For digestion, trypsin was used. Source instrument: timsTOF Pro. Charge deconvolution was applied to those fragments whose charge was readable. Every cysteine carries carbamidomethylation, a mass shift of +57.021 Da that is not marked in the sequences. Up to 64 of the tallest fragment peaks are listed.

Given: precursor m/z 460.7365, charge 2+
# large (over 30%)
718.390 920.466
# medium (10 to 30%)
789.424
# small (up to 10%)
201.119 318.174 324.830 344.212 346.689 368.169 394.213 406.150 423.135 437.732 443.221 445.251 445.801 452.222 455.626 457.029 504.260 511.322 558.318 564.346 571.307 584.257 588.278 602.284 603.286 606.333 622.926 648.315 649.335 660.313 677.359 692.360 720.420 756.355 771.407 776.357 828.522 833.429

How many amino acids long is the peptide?
It contains 7 residues.

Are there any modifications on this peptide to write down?
Yes. To report: hydroxyisobutyrylation on K3.

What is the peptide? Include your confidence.
1) MAK(hib)WGNK [strong, 90%]

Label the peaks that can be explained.
318.17 = y3 | 452.22 = precursor-17(2+) | 504.26 = y4 | 603.29 = b4 | 660.31 = b5 | 718.39 = y5 | 756.36 = b6-18 | 789.42 = y6 | 920.47 = precursor

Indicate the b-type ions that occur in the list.
b4 and b5.

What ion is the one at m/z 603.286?
At m/z 603.286 the ion is b4, which denotes the first 4 residues (MAKW), charge 1+.

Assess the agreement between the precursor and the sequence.
The calculated m/z is 460.7366, so the error is -0.1 ppm.

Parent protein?
Glutathione S-transferase Mu 5 (Gstm5, P48774), residues 215 to 221.